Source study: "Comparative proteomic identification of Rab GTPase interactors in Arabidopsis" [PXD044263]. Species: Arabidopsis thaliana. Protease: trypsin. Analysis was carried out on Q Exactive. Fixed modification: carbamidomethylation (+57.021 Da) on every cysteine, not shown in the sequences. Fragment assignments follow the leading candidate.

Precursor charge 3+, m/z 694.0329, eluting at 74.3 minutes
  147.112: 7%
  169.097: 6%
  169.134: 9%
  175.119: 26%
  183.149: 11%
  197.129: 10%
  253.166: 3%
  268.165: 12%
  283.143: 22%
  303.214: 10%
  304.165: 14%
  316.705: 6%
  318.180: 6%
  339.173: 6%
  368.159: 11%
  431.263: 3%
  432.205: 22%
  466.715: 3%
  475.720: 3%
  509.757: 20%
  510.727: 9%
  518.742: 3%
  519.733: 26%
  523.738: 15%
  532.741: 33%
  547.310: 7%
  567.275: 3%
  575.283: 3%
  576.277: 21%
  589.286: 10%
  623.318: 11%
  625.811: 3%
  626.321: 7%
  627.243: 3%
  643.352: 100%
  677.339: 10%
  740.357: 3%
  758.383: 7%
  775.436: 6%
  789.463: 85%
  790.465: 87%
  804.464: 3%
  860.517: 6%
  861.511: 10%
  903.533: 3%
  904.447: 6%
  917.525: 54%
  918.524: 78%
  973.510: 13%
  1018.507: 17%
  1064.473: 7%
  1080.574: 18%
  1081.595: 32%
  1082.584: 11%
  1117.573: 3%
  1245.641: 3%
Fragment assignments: nothing assigned
Best hit: no peptide assigned
Neutral mass: 2079.077 Da